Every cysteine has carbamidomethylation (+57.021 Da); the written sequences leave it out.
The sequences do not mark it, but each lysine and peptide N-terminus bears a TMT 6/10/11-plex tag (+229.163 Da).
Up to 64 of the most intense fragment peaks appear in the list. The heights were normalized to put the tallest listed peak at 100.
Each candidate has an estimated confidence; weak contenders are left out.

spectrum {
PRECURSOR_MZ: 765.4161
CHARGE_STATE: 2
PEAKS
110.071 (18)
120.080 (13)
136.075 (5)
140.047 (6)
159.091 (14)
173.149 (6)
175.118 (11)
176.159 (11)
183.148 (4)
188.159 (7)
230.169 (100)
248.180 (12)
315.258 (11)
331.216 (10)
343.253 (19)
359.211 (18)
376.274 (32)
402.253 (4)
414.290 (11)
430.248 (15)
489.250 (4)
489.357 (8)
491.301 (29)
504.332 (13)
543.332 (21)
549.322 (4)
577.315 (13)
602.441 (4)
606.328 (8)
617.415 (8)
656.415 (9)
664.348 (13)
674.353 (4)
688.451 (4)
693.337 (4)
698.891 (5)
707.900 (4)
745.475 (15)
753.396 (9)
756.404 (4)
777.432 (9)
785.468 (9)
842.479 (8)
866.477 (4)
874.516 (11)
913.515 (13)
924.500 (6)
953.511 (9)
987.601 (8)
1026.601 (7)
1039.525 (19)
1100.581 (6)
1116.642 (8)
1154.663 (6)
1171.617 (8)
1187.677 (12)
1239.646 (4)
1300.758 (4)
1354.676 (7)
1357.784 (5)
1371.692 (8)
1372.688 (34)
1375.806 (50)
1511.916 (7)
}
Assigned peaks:
m/z 491.301: y2+ +KD
m/z 606.328: y3+ +D
m/z 753.396: y4+ +F
m/z 866.477: y5+ +L
m/z 953.511: y6+ +S
m/z 1100.581: y7+ +F
m/z 1171.617: y8+ +A
m/z 359.211: b1+ +E
m/z 430.248: b2+ +A
m/z 577.315: b3+ +F
m/z 664.348: b4+ +S
m/z 777.432: b5+ +L
m/z 924.500: b6+ +F
m/z 1039.525: b7+ +D
m/z 698.891: b8++ +K
m/z 331.216: a1+
m/z 402.253: a2+
m/z 549.322: a3+
m/z 756.404: p-H2O++
m/z 120.080: imm. F
m/z 230.169: whole tag
Best hit: EAFSLFDKD, 0.99
Monoisotopic mass: 1528.8179 Da | Intensity explained: 40% | Backbone bonds with an ion: 8 of 8 | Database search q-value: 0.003 | Order not fixed by the main ion series: none

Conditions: The origin of the sample is Nematostella vectensis. Experimental condition: material: decellularized mesoglea (extracellular matrix). The protease here was trypsin. Instrument of acquisition: Q Exactive.